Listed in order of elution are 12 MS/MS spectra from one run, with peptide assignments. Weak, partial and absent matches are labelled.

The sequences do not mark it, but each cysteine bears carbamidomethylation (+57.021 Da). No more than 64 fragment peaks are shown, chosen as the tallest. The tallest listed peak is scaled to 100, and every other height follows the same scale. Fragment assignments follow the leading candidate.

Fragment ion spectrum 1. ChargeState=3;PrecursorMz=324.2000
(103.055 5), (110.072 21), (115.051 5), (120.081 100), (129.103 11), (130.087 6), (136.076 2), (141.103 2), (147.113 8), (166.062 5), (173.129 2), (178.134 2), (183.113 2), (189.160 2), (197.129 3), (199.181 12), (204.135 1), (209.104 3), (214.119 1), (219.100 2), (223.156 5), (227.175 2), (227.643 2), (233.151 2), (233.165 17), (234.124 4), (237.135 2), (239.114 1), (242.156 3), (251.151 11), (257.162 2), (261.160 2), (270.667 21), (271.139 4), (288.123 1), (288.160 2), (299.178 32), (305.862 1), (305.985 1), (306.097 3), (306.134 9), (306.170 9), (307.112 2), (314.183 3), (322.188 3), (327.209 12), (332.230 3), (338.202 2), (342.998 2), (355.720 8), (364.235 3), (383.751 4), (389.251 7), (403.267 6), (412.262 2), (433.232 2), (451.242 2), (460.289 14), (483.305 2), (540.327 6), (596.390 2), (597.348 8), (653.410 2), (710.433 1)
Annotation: imm H at 110.072; imm F at 120.081; y1-H2O at 129.103; y1-NH3 at 130.087; y1 at 147.113; internal IL-CO at 199.181; internal HA at 209.104; internal LH-CO at 223.156; internal IL at 227.175; a2 at 233.165; internal LH at 251.151; b2 at 261.160; y4(2+) at 299.178; internal AK[GG] at 314.183; internal LHA at 322.188; y5(2+) at 355.720; internal ILH at 364.235; y2 at 389.251; y6(2+) at 412.262; internal HAK[GG] at 451.242; y3 at 460.289; y4 at 597.348; y5 at 710.433
Potential peptides:
1. FILHAK[GG]K, probability 99%
Modified residues: a diglycine remnant of ubiquitin on K6
Elemental formula: C46H75N13O10
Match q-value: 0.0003

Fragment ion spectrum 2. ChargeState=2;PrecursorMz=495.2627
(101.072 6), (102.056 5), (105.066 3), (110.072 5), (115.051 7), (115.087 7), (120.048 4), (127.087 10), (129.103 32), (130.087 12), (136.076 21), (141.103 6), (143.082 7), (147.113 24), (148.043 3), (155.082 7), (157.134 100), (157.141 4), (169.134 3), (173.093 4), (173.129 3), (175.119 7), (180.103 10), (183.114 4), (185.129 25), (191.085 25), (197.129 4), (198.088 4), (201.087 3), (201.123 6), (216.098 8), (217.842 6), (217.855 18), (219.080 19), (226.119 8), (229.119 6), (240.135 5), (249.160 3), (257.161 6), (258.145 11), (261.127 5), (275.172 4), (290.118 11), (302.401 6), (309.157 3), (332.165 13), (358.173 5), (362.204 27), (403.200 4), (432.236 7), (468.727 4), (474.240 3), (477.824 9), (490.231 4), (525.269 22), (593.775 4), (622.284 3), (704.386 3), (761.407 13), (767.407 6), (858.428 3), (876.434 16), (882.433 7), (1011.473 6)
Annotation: y1 at 175.119; a2 at 201.123; b2 at 229.119; y3 at 432.236; y5 at 761.407; y6-H2O at 858.428; y6 at 876.434
Potential peptides:
1. IDSK[GG]AWR, probability 75%
2. LDDKELEK, probability 5%

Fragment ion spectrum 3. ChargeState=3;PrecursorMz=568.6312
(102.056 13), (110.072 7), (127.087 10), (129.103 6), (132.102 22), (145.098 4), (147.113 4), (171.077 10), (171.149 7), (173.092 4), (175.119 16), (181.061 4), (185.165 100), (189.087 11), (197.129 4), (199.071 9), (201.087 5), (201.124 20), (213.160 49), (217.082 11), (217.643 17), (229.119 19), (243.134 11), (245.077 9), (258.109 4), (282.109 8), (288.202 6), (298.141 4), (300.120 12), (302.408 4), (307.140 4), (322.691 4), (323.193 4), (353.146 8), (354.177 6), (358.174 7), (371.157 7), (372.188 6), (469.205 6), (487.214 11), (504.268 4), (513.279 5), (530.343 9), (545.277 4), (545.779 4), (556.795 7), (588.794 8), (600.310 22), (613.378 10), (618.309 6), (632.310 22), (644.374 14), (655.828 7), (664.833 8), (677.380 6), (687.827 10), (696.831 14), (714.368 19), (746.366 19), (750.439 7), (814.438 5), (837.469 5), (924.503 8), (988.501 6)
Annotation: imm E at 102.056; imm H at 110.072; internal ST-H2O at 171.077; y1 at 175.119; a2 at 185.165; internal ST at 189.087; internal ES-H2O at 199.071; internal VE-CO at 201.124; b2 at 213.160; internal ES at 217.082; internal VE at 229.119; y2 at 288.202; y8-CH4SO(2+) at 513.279; y3 at 530.343; y8(2+) at 545.277; y8(2+) isotope at 545.779; y9-CH4SO(2+) at 556.795; y9(2+) at 588.794; y10-CH4SO(2+) at 600.310; y4-CH4SO at 613.378; y10(2+) at 632.310; y11-CH4SO(2+) at 664.833; y4 at 677.380; y11-H2O(2+) at 687.827; y11(2+) at 696.831; y12-CH4SO(2+) at 714.368; y12(2+) at 746.366; y5-CH4SO at 750.439; y5 at 814.438; y6-CH4SO at 837.469; y7-CH4SO at 924.503; y7 at 988.501
Potential peptides:
1. LVVESSTSSHM[Oxidation]K[GG]IR, probability 99%
Modified residues: oxidation on M11 and a diglycine remnant of ubiquitin on K12
Elemental formula: C70H122N22O25S
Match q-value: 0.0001

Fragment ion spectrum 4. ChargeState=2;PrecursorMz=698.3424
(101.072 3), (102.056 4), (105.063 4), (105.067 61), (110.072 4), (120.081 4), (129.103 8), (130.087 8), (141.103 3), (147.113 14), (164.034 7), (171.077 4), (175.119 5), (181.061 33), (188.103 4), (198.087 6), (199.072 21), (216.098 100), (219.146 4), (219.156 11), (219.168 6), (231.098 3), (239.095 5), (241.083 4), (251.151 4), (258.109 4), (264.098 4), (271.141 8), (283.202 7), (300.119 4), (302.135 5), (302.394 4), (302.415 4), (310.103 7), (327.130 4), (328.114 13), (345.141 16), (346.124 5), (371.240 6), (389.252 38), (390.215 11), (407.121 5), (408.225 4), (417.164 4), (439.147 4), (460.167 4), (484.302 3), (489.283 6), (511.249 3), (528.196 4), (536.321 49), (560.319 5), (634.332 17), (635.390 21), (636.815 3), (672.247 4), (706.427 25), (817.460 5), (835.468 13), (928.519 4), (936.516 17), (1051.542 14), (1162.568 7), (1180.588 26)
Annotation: imm Q at 101.072; imm E at 102.056; imm F at 120.081; y1-H2O at 129.103; y1-NH3 at 130.087; y1 at 147.113; a2 at 188.103; b2-H2O at 198.087; b2-NH3 at 199.072; b2 at 216.098; internal TE at 231.098; internal QE at 258.109; internal TEA at 302.135; b3-H2O at 327.130; b3-NH3 at 328.114; b3 at 345.141; internal EDT at 346.124; y2-H2O at 371.240; y2 at 389.252; internal FK[GG] at 390.215; internal DTEA at 417.164; b4 at 460.167; internal VFK[GG] at 489.283; y3 at 536.321; internal AVFK[GG] at 560.319; y4 at 635.390; b6-H2O at 672.247; y5 at 706.427; y6-H2O at 817.460; y6 at 835.468; y7 at 936.516; y8 at 1051.542; y9-H2O at 1162.568; y9 at 1180.588
Potential peptides:
1. SQEDTEAVFK[GG]K, probability 99%
Modified residues: a diglycine remnant of ubiquitin on K10
Elemental formula: C59H94N16O23
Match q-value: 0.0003

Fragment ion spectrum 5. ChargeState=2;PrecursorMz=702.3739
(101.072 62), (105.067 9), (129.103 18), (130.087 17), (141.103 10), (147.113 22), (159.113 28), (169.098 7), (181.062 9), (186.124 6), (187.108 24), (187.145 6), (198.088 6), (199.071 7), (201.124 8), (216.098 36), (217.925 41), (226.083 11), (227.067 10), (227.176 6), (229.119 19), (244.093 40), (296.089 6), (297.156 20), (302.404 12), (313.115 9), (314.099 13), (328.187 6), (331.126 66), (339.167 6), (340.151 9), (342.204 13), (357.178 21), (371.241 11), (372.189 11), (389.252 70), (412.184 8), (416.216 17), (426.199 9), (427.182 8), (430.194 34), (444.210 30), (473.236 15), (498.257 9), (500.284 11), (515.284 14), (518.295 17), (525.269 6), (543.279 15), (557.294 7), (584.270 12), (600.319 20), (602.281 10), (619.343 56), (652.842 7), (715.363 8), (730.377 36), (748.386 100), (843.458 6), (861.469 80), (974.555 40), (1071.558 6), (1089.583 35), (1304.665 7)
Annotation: imm Q at 101.072; y1-H2O at 129.103; y1-NH3 at 130.087; y1 at 147.113; a2 at 159.113; b2-H2O at 169.098; b2 at 187.108; internal SQ-H2O at 198.088; internal DL-CO at 201.124; internal SQ at 216.098; internal LI at 227.176; internal DL at 229.119; internal QD at 244.093; b3-H2O at 297.156; internal SQD-H2O at 313.115; internal SQD at 331.126; internal DLI at 342.204; internal QDL at 357.178; y2-H2O at 371.241; internal EK[GG] at 372.189; y2 at 389.252; b4-H2O at 412.184; b4 at 430.194; internal SQDL at 444.210; internal TEK[GG] at 473.236; y3-H2O at 500.284; a5 at 515.284; y3 at 518.295; b5-H2O at 525.269; b5 at 543.279; y9-H2O(2+) at 600.319; internal ETEK[GG] at 602.281; y4 at 619.343; y10(2+) at 652.842; y5-H2O at 730.377; y5 at 748.386; y6-H2O at 843.458; y6 at 861.469; y7 at 974.555; y8 at 1089.583; y10 at 1304.665
Potential peptides:
1. VSQDLIETEK[GG]K, probability 99%
Modified residues: a diglycine remnant of ubiquitin on K10
Elemental formula: C59H102N16O23
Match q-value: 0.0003

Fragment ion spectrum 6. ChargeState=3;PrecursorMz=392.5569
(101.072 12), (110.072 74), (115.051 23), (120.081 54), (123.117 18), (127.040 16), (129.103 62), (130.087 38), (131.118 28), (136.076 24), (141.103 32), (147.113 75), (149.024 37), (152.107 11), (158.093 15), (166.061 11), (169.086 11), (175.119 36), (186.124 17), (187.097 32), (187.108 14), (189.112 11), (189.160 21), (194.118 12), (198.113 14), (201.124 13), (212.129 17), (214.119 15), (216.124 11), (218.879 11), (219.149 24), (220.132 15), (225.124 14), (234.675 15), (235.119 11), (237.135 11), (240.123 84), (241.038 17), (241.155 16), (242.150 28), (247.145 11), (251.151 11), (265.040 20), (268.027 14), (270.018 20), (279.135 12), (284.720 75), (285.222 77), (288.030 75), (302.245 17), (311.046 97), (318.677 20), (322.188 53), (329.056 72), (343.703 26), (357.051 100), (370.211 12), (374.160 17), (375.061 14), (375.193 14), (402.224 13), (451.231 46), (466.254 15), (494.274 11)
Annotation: imm Q at 101.072; imm F at 120.081; y1-NH3 at 158.093; y1 at 175.119; b2-NH3 at 225.124; b2 at 242.150; y2 at 322.188; b3 at 370.211; y3 at 451.231
Potential peptides:
1. LQQLK[GG]EFR, probability 90%
Modified residues: a diglycine remnant of ubiquitin on K5
Elemental formula: C52H86N16O15
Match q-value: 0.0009

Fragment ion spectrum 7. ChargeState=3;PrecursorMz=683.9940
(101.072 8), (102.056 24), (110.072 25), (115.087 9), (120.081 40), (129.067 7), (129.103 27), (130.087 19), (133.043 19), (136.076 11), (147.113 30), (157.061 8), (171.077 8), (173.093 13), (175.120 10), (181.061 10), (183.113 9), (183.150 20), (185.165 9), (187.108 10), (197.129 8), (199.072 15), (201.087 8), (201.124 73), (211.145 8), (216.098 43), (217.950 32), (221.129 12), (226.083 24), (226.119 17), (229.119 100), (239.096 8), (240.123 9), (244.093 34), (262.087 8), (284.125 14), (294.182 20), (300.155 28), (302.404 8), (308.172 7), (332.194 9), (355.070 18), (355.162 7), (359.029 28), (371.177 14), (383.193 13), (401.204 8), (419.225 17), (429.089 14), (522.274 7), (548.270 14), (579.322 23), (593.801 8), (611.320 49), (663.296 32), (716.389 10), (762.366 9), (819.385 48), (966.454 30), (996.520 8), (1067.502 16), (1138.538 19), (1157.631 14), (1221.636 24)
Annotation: imm Q at 101.072; imm E at 102.056; imm F at 120.081; y1-H2O at 129.103; y1-NH3 at 130.087; imm C(cam) at 133.043; y1 at 147.113; a2 at 216.098; b2-H2O at 226.083; b2 at 244.093; y2 at 294.182; internal PQE at 355.162; internal CPL at 371.177; y9-CH4SO(2+) at 579.322; y9(2+) at 611.320; y11(2+) at 716.389; y7 at 996.520; y9-CH4SO at 1157.631; y9 at 1221.636
Potential peptides:
1. NENTCPLPQEM[Oxidation]K[GG]ALFK, probability 90%
Modified residues: oxidation on M11 and a diglycine remnant of ubiquitin on K12
Elemental formula: C87H140N24O29S2
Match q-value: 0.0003

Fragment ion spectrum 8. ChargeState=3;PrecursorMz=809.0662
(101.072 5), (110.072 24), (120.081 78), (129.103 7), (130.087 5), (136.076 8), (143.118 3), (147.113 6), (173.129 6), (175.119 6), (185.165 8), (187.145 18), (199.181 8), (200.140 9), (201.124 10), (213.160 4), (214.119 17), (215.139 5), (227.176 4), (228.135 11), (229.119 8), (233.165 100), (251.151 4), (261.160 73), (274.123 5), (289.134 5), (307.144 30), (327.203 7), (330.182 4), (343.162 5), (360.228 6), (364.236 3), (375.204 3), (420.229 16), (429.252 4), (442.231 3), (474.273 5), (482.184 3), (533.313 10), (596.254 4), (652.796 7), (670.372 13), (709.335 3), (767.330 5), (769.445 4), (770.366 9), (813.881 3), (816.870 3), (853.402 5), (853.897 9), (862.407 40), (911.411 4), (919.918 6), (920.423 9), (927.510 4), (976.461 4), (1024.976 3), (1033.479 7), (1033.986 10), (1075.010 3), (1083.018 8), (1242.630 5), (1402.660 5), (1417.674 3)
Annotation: imm H at 110.072; imm F at 120.081; y1-H2O at 129.103; y1-NH3 at 130.087; y1 at 147.113; internal TV-CO at 173.129; internal LV-CO at 185.165; internal LI-CO at 199.181; internal NL-CO at 200.140; internal TV at 201.124; internal LV at 213.160; internal VN at 214.119; internal LI at 227.176; internal NL at 228.135; internal LD at 229.119; a2 at 233.165; internal HL at 251.151; b2 at 261.160; internal IC at 274.123; y2-H2O at 289.134; y2 at 307.144; internal LVN at 327.203; internal NLD at 343.162; b3 at 360.228; internal HLI at 364.236; y3 at 420.229; internal VNLD at 442.231; b4 at 474.273; internal PSHC at 482.184; y4 at 533.313; y5 at 670.372; y6 at 769.445; y13(2+) at 770.366; y14(2+) at 813.881; y15-H2O(2+) at 853.402; y15-NH3(2+) at 853.897; y15(2+) at 862.407; y16-NH3(2+) at 911.411; y16(2+) at 919.918; y16(2+) isotope at 920.423; y8 at 927.510; y17(2+) at 976.461; y18-NH3(2+) at 1024.976; y18(2+) at 1033.479; y18(2+) isotope at 1033.986; y19(2+) at 1083.018; y11 at 1242.630; y12 at 1402.660
Potential peptides:
1. FLVNLDPSHCSNNGTVHLICK, probability 99%
Modified residues: only the fixed ones
Elemental formula: C104H165N31O32S2
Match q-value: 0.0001

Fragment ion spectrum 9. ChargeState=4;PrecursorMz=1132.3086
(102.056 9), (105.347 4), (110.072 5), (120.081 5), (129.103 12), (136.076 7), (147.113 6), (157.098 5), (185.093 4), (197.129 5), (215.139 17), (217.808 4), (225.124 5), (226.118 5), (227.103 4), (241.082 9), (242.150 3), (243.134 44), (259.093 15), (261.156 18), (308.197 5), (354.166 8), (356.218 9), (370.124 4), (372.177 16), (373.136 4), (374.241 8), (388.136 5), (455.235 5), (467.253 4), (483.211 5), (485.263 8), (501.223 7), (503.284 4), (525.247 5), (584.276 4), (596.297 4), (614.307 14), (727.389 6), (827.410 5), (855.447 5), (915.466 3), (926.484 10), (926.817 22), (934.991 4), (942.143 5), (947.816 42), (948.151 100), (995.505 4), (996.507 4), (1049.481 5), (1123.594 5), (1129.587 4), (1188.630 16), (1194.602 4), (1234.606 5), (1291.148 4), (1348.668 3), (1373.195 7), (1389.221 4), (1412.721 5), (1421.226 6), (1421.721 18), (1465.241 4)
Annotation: imm E at 102.056; imm H at 110.072; imm F at 120.081; y1-H2O at 129.103; imm Y at 136.076; y1 at 147.113; internal SP-CO at 157.098; internal SP at 185.093; a2 at 215.139; b2-H2O at 225.124; internal PE at 227.103; internal EE-H2O at 241.082; internal LQ at 242.150; b2 at 243.134; internal EE at 259.093; y2 at 261.156; internal PPL at 308.197; internal EIE-H2O at 354.166; b3 at 356.218; internal EEE-H2O at 370.124; internal EIE at 372.177; internal NEE at 373.136; y3 at 374.241; internal EEE at 388.136; internal PPLM[Oxidation] at 455.235; b4-H2O at 467.253; b4 at 485.263; internal EIEE at 501.223; y4 at 503.284; internal PPLM[Oxidation]E at 584.276; b5-H2O at 596.297; b5 at 614.307; b6 at 727.389; b7 at 855.447; y22(3+) at 915.466; y23(3+) at 947.816; y23(3+) isotope at 948.151; y18(2+) at 1129.587; y10 at 1188.630; y23-CH4SO(2+) at 1389.221; y12 at 1412.721; y23(2+) at 1421.226; y23(2+) isotope at 1421.721
Potential peptides:
1. IEIEELQNEEEELSPPLM[Oxidation]EYNINVK[GG]SHPEIQFAEINK, probability 90%
Modified residues: oxidation on M18 and a diglycine remnant of ubiquitin on K25
Elemental formula: C198H309N49O70S
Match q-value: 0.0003

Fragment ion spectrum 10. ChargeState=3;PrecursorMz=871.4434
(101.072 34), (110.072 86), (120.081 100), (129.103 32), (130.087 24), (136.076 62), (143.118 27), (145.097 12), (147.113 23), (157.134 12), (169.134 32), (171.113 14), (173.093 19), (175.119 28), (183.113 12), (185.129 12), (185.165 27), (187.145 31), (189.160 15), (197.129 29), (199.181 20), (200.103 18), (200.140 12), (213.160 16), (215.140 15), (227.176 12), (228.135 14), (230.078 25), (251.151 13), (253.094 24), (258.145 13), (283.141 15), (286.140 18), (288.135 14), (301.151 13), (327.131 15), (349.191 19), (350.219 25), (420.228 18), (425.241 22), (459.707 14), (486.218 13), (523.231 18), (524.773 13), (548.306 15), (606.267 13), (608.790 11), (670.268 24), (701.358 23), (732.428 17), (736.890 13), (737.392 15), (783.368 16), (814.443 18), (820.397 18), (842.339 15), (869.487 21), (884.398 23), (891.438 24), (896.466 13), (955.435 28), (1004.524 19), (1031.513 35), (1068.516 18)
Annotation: imm Q at 101.072; imm F at 120.081; a2 at 157.134; y1 at 175.119; b2 at 185.129; y4 at 523.231; y5-CH4SO at 606.267; y5 at 670.268; y7-CH4SO at 820.397; y7 at 884.398; y8-CH4SO at 891.438; y8 at 955.435; y9-CH4SO at 1004.524; y9 at 1068.516
Potential peptides:
1. LAK[GG]TQGNVFATDAILATLM[Oxidation]SCTR, probability 90%
Modified residues: a diglycine remnant of ubiquitin on K3 and oxidation on M19
Elemental formula: C110H186N32O37S2
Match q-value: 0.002
Probably mixed in: VIHDNFGIVEGLM[Oxidation]TTVHAITATQK/3 at m/z 871.13, with y1 at 147.113; b2 at 213.160; b3 at 350.219; y5 at 548.306; y7 at 732.428; y8 at 869.487; b8 at 896.466

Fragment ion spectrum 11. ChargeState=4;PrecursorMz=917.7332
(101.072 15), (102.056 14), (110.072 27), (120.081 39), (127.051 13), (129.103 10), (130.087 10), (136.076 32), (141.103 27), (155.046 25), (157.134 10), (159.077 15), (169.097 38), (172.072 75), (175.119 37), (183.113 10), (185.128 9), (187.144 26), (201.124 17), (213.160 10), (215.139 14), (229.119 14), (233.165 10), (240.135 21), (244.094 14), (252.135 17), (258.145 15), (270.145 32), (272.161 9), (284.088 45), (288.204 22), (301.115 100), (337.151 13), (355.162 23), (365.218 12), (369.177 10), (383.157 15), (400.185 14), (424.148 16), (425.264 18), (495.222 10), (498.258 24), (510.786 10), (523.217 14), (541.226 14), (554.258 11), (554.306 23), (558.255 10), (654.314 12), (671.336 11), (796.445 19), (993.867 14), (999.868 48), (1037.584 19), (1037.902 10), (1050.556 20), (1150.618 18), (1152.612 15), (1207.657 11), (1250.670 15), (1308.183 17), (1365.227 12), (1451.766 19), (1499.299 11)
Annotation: imm Q at 101.072; imm E at 102.056; imm H at 110.072; internal PA-CO at 141.103; b2-NH3 at 155.046; internal AL-CO at 157.134; internal SA at 159.077; internal PA at 169.097; b2 at 172.072; y1 at 175.119; internal SL-H2O at 183.113; internal AL at 185.128; internal TL-CO at 187.144; internal SL at 201.124; internal TL at 215.139; internal EV at 229.119; internal VSA-H2O at 240.135; internal NE at 244.094; internal PAT-H2O at 252.135; internal VSA at 258.145; internal PAT at 270.145; internal SAL at 272.161; b3-NH3 at 284.088; y2 at 288.204; b3 at 301.115; b4-NH3 at 383.157; b4 at 400.185; y3 at 425.264; internal PATLD at 498.258; y7-NH3(2+) at 510.786; b6-NH3 at 541.226; y4 at 554.306; b6 at 558.255; b7-NH3 at 654.314; b7 at 671.336; y5 at 796.445; y26(3+) at 999.868; y7 at 1037.584; y17(2+) at 1050.556; y19(2+) at 1150.618; y8 at 1152.612; y21(2+) at 1250.670; y22(2+) at 1308.183; y11 at 1451.766; y26(2+) at 1499.299
Potential peptides:
1. GNEVSALPATLDSLSIHQLAAQGELDQLK[GG]EHLR, probability 99%
Modified residues: a diglycine remnant of ubiquitin on K29
Elemental formula: C157H259N47O54
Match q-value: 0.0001

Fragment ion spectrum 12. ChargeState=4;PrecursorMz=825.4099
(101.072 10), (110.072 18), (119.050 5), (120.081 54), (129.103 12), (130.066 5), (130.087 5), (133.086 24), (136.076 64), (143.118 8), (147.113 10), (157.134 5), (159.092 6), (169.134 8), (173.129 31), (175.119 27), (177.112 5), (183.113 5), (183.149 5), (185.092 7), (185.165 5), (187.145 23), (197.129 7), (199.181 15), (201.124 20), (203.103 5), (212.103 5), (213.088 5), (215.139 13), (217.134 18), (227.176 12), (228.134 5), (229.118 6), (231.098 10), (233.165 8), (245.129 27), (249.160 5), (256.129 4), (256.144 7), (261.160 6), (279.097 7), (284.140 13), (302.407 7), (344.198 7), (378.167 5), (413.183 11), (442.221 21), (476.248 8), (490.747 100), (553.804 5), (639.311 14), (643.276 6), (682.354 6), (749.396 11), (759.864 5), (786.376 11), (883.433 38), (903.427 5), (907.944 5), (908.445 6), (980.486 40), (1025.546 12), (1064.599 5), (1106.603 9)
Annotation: imm F at 120.081; imm Y at 136.076; imm W at 159.092; internal PV-CO at 169.134; y1 at 175.119; internal DP-CO at 185.092; internal PV at 197.129; internal LI-CO at 199.181; internal ET-CO at 203.103; internal PN at 212.103; internal DP at 213.088; a2 at 217.134; internal LI at 227.176; internal ET at 231.098; internal FL-CO at 233.165; b2 at 245.129; internal PW-CO at 256.144; internal FL at 261.160; internal YD at 279.097; internal PW at 284.140; b3 at 344.198; internal TEF at 378.167; internal PWE at 413.183; y7(2+) at 442.221; y4 at 476.248; y8(2+) at 490.747; y5 at 639.311; internal PWETE at 643.276; internal PNEK[GG]V at 682.354; y6 at 786.376; y7 at 883.433; b14(2+) at 907.944; b14(2+) isotope at 908.445; y8 at 980.486; b8 at 1025.546
Potential peptides:
1. FPVPNEK[GG]VPWETEFLIYDPPFYTAER, probability 90%
Modified residues: a diglycine remnant of ubiquitin on K7
Elemental formula: C158H220N34O44
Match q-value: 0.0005

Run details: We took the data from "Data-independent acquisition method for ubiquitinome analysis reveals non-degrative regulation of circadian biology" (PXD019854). The origin of the sample is Homo sapiens. Recorded for this sample: strain: U2OS; material: cells; treatment: MG132 (proteasome inhibitor); dose: 10 µM; time: 4 h; medium: DMEM with 10% fetal bovine serum; extract: diGly (K-ε-GG) antibody enrichment; fraction: pool P2. Digestion of the proteins employed trypsin. Fragmentation was carried out by HCD, with Q Exactive as the instrument.